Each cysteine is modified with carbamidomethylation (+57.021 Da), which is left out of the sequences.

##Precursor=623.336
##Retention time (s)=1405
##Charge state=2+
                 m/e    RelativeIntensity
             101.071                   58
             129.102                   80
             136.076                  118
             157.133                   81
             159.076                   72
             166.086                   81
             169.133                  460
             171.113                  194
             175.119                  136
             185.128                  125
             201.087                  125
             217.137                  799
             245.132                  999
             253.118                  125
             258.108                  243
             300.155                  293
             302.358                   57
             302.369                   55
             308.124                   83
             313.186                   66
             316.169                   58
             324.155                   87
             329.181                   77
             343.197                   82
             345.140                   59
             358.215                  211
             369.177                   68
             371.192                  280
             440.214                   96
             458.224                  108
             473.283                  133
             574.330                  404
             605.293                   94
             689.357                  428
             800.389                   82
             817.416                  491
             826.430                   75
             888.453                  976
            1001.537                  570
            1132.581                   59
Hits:
1) LMIAQDTGGAIR [99%]
Modifications: none | Monoisotopic mass: 1244.6547 Da | Intensity explained: 67% | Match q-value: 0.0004 | Measured neutral mass: 1244.657 Da | Order not fixed by the main ion series: G8-I11
Ions assigned:
| m/z | ion |
|---|---|
| 101.071 | imm Q |
| 157.133 | int. IA-CO |
| 159.076 | int. TG |
| 175.119 | y1 |
| 185.128 | int. IA |
| 217.137 | a2 |
| 245.132 | b2 |
| 313.186 | int. IAQ |
| 316.169 | int. MIA |
| 345.140 | int. QDT |
| 358.215 | b3 |
| 473.283 | y5 |
| 574.330 | y6 |
| 689.357 | y7 |
| 800.389 | y8-NH3 |
| 817.416 | y8 |
| 888.453 | y9 |
| 1001.537 | y10 |
| 1132.581 | y11 |

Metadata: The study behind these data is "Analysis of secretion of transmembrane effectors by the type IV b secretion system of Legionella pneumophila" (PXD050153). The material is from Legionella pneumophila. The study asks how transmembrane-domain effectors of Legionella pneumophila are secreted by the type IVb (Dot/Icm) secretion system. Bacterial crude membranes were separated on a sucrose density gradient into 12 fractions, and fractions were analysed by in-gel digestion and LC-MS/MS to profile effector localisation. Some inner membrane samples were urea-extracted before analysis. Enzyme: trypsin. The mass spectrometer used was Q Exactive, with HCD as the fragmentation method.